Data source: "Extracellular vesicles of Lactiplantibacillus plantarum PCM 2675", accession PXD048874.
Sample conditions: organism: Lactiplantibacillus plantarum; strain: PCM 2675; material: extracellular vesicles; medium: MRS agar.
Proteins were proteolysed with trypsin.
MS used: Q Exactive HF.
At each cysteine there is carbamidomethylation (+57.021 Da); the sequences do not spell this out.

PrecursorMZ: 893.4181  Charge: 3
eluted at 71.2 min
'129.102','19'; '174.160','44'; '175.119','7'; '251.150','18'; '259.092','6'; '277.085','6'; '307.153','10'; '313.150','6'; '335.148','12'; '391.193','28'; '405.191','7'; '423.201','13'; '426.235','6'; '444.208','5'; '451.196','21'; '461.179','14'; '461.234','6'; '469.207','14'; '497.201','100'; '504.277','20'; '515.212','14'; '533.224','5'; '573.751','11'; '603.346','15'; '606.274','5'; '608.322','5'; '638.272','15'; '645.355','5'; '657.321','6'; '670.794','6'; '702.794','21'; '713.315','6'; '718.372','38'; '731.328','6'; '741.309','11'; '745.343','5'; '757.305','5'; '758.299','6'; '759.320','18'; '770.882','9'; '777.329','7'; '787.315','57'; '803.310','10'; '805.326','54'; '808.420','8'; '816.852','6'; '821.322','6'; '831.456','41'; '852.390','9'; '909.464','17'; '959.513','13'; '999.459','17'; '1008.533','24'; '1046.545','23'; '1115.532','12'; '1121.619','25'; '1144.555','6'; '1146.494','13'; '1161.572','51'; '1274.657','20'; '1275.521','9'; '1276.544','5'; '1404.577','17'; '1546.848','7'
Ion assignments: 175.12 y1 +R; 391.19 y3 +SE; 504.28 y4 +I; 603.35 y5 +V; 718.37 y6 +D; 831.46 y7 +L; 959.51 y8 +Q; 1046.55 y9 +S; 1161.57 y10 +D; 1274.66 y11 +I; 251.15 b2 +LH; 608.32 b5 +PLM[Oxidation]; 852.39 b7 +DE; 999.46 b8 +F; 1146.49 b9 +M[Oxidation]; 573.75 b9++; 638.27 b10++ +E; 1404.58 b11 +E; 702.79 b11++; 816.85 b13++ +ID; 1144.56 y10-NH3; 444.21 internal IDSQ
Interpretation: LHPLM[Oxidation]DEFM[Oxidation]EEIDSQLDVISER (0.99)
Mass error: +2.7 ppm | Explained intensity: 39% | Backbone bonds with an ion: 16 of 21 | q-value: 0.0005 | Residues the ladder does not order: L1-H2, P3-M5, D6-E7, S20-E21